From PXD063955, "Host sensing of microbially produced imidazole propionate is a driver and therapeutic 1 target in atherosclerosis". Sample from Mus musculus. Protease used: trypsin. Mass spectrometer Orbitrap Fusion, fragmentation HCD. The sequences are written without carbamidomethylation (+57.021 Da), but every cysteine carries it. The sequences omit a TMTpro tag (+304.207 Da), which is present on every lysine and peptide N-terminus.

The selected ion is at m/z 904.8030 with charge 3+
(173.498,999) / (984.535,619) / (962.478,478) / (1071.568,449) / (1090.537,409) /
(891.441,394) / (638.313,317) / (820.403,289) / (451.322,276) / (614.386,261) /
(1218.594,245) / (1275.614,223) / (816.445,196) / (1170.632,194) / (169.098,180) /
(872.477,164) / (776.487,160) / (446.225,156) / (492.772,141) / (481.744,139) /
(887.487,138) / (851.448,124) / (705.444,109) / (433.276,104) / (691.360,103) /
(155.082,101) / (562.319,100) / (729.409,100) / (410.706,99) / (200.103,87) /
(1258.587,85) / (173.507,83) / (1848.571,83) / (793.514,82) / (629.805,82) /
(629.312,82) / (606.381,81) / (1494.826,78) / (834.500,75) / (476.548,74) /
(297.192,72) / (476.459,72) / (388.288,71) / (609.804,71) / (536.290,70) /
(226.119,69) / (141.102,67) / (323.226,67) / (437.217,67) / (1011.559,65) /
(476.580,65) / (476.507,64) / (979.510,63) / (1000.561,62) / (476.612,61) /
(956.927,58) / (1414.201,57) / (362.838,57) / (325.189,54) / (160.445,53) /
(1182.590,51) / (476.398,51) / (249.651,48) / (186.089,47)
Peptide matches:
  QEEEAAQQGPAVVSPASDYK [99%]
Precursor mass error: -1.0 ppm; Matched intensity: 58%; Organism: Mus musculus; Precursor neutral mass: 2711.387 Da
Ions assigned:
- int(PA-CO), 141.102
- int(GP), 155.082
- int(PA), 169.098
- int(QG), 186.089
- int(AQ), 200.103
- int(GPA), 226.119
- int(GPAV), 325.189
- b1, 433.276
- y1, 451.322
- y6²⁺, 492.772
- y7²⁺, 536.290
- b2, 562.319
- y2, 614.386
- b3, 691.360
- y3, 729.409
- y4, 816.445
- b4, 820.403
- y5, 887.487
- b5, 891.441
- b6, 962.478
- y6, 984.535
- y7, 1071.568
- b7, 1090.537
- y8, 1170.632
- b8, 1218.594
- b9-NH3, 1258.587
- b9, 1275.614
- y12, 1494.826